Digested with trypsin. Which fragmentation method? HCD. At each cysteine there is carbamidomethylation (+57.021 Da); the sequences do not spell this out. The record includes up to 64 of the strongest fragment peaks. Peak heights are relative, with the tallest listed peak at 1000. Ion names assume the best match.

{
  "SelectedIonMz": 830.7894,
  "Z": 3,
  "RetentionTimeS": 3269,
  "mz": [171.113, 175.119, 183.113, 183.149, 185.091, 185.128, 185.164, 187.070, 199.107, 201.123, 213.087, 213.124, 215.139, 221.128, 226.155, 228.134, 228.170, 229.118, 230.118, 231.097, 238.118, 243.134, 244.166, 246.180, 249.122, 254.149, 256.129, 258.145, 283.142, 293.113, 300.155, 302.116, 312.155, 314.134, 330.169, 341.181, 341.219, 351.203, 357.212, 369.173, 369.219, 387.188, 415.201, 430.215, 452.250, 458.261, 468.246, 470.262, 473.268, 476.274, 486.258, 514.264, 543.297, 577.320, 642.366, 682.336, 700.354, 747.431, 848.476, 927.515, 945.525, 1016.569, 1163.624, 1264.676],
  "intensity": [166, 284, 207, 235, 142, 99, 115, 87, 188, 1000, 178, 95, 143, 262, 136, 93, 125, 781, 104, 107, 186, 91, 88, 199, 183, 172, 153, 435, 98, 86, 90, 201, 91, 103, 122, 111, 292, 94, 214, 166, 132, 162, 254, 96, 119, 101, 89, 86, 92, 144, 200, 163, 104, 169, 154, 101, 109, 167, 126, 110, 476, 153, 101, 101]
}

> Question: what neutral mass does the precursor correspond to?
In daltons, 2489.346, from (m/z − 1.00728) × 3.

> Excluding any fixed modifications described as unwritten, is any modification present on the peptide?
Yes, oxidation on M10.

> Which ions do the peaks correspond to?
- 171.113: GL internal
- 199.107: PT internal
- 201.123: a2
- 213.087: ET-H2O internal
- 215.139: LT internal
- 221.128: TF-CO internal
- 226.155: KP internal
- 228.170: y2-H2O
- 229.118: b2
- 231.097: ET internal
- 238.118: PTG-H2O internal
- 246.180: y2
- 249.122: TF internal
- 256.129: PTG internal
- 258.145: TGV internal
- 302.116: PGM(ox) internal
- 312.155: b3-H2O
- 330.169: b3
- 357.212: y3-H2O
- 369.173: b4-H2O
- 387.188: b4
- 430.215: KPGM(ox) internal
- 458.261: y4-H2O
- 468.246: b5-H2O
- 470.262: PTGLT internal
- 473.268: y9++
- 476.274: y4
- 486.258: b5
- 577.320: y5
- 747.431: y7
- 848.476: y8
- 927.515: y9-H2O
- 945.525: y9
- 1016.569: y10
- 1163.624: y11
- 1264.676: y12

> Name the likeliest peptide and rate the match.
1) VETGVLKPGM(ox)VVTFAPTGLTTEVK (fairly high, 85%)
2) anything else (very low, 15%)

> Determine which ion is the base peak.
Assignment for m/z 201.123: a2, i.e. the first 2 residues (VE), charge 1+, minus CO.